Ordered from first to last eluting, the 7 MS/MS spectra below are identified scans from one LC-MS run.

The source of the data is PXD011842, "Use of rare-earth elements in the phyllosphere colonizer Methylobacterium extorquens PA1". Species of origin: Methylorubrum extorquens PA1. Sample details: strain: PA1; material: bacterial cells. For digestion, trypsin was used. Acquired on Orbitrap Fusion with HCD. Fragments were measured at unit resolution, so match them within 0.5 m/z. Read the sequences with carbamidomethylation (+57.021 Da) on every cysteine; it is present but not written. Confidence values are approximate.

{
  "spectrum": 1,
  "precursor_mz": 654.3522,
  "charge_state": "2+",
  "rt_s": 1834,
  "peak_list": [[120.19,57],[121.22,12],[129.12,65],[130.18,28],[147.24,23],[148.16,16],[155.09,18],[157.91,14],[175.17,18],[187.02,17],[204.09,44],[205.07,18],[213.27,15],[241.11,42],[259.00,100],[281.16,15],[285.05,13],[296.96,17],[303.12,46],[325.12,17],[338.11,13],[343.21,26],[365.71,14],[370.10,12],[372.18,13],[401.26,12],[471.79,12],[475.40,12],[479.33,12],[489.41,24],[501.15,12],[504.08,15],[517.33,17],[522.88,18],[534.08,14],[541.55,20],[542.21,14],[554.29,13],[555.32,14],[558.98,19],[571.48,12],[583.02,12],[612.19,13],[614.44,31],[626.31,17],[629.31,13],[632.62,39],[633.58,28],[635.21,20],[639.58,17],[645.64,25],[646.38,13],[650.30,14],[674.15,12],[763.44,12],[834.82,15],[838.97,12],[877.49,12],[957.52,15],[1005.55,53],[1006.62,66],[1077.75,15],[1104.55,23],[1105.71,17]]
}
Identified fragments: 129.12 -> y1-H2O, 147.24 -> y1, 204.09 -> y2, 303.12 -> y3, 489.41 -> y5, 646.38 -> b5-NH3, 1005.55 -> b9, 1104.55 -> b10, 1105.71 -> b10 13C
Top candidate: TYRELVGGEVGK 0.90
Precursor mass error: +1.3 ppm | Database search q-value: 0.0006

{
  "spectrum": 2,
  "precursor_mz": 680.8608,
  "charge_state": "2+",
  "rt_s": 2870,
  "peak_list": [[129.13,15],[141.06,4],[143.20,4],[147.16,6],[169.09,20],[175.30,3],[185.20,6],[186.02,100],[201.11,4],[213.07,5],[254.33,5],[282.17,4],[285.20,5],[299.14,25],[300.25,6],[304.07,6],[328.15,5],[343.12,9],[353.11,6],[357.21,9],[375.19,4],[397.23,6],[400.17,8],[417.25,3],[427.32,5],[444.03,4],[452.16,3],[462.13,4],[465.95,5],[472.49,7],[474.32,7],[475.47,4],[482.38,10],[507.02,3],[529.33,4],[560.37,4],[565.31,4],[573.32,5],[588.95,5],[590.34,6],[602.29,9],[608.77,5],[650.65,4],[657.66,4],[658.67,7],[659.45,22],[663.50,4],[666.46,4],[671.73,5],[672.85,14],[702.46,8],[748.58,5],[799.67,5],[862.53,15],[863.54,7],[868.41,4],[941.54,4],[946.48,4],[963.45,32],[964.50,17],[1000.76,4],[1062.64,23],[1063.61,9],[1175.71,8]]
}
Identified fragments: 129.13 -> y1-H2O, 147.16 -> y1, 169.09 -> b2-NH3, 186.02 -> b2, 282.17 -> b3-NH3, 299.14 -> b3, 357.21 -> y3-H2O, 375.19 -> y3, 474.32 -> y4, 482.38 -> b5-NH3 or y8²⁺, 573.32 -> y5, 659.45 -> b6, 672.85 -> parent-NH3²⁺, 702.46 -> y6, 862.53 -> y7, 863.54 -> y7 13C, 946.48 -> y8-NH3, 963.45 -> y8, 964.50 -> y8 13C, 1062.64 -> y9, 1063.61 -> y9 13C, 1175.71 -> y10
Top candidate: GQIVTCEVVEVK 0.99
Precursor mass error: +0.2 ppm | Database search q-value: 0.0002 | Organism: Methylorubrum extorquens

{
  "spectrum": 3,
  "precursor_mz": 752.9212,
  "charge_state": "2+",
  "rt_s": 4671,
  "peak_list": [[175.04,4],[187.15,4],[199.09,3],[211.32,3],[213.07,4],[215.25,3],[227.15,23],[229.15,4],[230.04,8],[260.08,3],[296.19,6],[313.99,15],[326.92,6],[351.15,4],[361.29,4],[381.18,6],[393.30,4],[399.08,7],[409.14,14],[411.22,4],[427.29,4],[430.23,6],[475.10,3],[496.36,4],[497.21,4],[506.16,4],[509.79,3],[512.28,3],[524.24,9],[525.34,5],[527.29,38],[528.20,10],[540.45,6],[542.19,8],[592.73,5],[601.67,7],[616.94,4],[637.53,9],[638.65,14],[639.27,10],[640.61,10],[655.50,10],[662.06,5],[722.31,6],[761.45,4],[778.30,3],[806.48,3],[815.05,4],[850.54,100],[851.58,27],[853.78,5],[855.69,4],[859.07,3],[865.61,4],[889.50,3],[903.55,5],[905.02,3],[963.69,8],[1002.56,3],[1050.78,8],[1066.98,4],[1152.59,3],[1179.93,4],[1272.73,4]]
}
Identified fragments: 175.04 -> y1, 211.32 -> b2-H2O, 229.15 -> b2, 427.29 -> a4, 430.23 -> y4, 524.24 -> b5-H2O, 527.29 -> y5, 528.20 -> y5 13C, 542.19 -> b5, 637.53 -> b6-H2O, 639.27 -> y12²⁺, 640.61 -> y6, 655.50 -> b6, 850.54 -> y8, 851.58 -> y8 13C, 865.61 -> b8, 963.69 -> y9, 1050.78 -> y10
Top candidate: IDPESLPLLPPGTR 0.99
Precursor mass error: -1.2 ppm | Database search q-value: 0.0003

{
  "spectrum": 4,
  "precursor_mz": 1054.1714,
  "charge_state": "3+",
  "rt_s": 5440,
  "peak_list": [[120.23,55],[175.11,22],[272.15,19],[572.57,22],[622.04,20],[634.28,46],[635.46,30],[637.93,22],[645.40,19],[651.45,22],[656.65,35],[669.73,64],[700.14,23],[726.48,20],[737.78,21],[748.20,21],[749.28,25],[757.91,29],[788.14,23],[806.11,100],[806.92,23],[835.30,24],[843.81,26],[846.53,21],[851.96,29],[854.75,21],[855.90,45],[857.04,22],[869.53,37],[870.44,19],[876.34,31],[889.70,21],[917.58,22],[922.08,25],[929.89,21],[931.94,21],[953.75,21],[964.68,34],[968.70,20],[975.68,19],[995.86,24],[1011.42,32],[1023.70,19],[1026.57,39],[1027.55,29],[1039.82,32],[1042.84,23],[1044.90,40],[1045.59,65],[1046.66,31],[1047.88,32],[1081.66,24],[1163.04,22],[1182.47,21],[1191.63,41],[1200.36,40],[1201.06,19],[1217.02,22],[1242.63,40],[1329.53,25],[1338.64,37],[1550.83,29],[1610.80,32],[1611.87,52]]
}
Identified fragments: 120.23 -> imm F, 175.11 -> y1, 622.04 -> y11²⁺, 634.28 -> b5, 645.40 -> y6, 669.73 -> b11²⁺, 700.14 -> y13²⁺, 726.48 -> b12²⁺, 806.11 -> y15²⁺, 846.53 -> y8-NH3 or y16-H2O²⁺, 855.90 -> y16²⁺, 964.68 -> y9, 1191.63 -> b10, 1242.63 -> y11, 1338.64 -> b11, 1550.83 -> b13, 1610.80 -> y15
Top candidate: RAYGWPEDSEFLVPDGVYDTFADGIGKR 0.90
Precursor mass error: -0.4 ppm | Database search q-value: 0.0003 | Organism: Methylorubrum extorquens

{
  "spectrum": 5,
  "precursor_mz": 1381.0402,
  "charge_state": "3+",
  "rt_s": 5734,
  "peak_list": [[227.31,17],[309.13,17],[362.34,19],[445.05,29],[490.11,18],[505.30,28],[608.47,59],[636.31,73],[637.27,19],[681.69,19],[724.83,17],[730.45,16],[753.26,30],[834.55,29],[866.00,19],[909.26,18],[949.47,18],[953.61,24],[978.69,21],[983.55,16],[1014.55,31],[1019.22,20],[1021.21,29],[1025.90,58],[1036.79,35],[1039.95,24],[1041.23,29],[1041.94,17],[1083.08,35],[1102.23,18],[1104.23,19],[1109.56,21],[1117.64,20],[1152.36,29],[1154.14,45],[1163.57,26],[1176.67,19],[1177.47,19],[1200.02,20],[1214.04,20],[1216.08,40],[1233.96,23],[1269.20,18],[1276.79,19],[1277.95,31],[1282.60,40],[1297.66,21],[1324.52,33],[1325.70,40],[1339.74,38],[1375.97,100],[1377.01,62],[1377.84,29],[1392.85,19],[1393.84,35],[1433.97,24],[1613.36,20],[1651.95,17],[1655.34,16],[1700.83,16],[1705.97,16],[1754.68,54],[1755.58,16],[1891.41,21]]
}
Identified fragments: 362.34 -> y3, 490.11 -> y5, 636.31 -> b7, 637.27 -> b7 13C, 724.83 -> b15²⁺, 834.55 -> y8, 949.47 -> y9, 1025.90 -> y18²⁺ or b30-H2O³⁺, 1154.14 -> y21²⁺, 1176.67 -> y11, 1177.47 -> b12, 1276.79 -> b13, 1297.66 -> y24²⁺, 1325.70 -> b27²⁺, 1375.97 -> y26²⁺
Top candidate: AIDAAGHPALLFVDGVSSIGSLPFKADEWKVDCAIAGSQK 0.90
Precursor mass error: -0.1 ppm | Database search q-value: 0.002

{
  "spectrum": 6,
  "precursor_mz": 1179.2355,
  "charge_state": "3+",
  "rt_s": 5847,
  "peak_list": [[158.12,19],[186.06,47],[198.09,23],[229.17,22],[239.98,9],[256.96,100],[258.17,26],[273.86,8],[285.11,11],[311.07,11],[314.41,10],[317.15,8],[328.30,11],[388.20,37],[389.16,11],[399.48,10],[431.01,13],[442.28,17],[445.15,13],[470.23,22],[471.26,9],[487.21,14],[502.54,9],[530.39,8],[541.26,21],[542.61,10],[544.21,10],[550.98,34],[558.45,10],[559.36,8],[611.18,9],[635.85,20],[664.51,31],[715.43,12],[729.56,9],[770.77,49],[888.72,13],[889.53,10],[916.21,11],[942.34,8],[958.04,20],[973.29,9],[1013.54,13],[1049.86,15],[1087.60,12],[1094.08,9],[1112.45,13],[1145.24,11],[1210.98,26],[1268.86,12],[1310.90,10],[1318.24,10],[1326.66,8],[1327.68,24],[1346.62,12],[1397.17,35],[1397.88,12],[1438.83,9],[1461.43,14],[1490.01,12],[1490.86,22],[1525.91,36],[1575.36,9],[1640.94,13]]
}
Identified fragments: 158.12 -> a2 or y1-NH3, 186.06 -> b2, 229.17 -> a3, 239.98 -> b3-NH3, 256.96 -> b3, 388.20 -> b4, 389.16 -> b4 13C, 442.28 -> y3-H2O, 470.23 -> b5-NH3, 471.26 -> b5-NH3 13C, 487.21 -> b5, 541.26 -> b6-NH3 or y4-H2O, 550.98 -> y9²⁺, 635.85 -> y11²⁺, 664.51 -> y12²⁺, 715.43 -> y20³⁺, 770.77 -> y14²⁺, 1094.08 -> y31³⁺, 1210.98 -> y22²⁺, 1327.68 -> y12, 1346.62 -> y25²⁺, 1397.17 -> y26²⁺, 1461.43 -> y27²⁺, 1490.01 -> y28²⁺
Top candidate: NAAMVAGETGVDYLMVGGLFPDGVAPDAEEVRER 0.90
Precursor mass error: +2.5 ppm | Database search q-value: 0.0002 | Organism: Methylorubrum extorquens

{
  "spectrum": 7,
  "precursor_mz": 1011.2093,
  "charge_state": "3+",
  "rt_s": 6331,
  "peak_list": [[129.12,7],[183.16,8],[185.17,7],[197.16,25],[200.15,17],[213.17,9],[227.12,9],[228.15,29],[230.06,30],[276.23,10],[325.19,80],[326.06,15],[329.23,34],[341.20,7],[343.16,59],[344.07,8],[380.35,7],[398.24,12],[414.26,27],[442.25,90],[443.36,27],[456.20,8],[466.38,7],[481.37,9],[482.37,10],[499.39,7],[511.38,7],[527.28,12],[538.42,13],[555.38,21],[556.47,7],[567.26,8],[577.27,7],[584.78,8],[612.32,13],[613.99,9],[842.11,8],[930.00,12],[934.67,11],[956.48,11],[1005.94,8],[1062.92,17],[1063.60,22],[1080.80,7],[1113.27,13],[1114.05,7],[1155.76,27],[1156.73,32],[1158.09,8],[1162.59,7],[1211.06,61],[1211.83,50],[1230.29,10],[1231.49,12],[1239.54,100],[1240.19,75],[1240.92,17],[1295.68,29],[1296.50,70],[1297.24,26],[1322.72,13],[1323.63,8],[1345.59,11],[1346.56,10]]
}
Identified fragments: 197.16 -> b2-H2O, 276.23 -> y2, 325.19 -> b3-H2O, 343.16 -> b3, 414.26 -> a4, 442.25 -> b4, 443.36 -> b4 13C, 555.38 -> b5, 556.47 -> b5 13C, 612.32 -> b6, 930.00 -> b17-H2O²⁺, 956.48 -> y16²⁺, 1062.92 -> y18²⁺, 1155.76 -> y10, 1162.59 -> y20²⁺, 1211.06 -> y21²⁺, 1230.29 -> y22-H2O²⁺, 1239.54 -> y22²⁺, 1295.68 -> y23²⁺, 1345.59 -> y24²⁺
Top candidate: ITQVIGPVVDVQFDDHLPEILNALETR 0.90
Precursor mass error: +1.1 ppm | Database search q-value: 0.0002 | Organism: Methylorubrum extorquens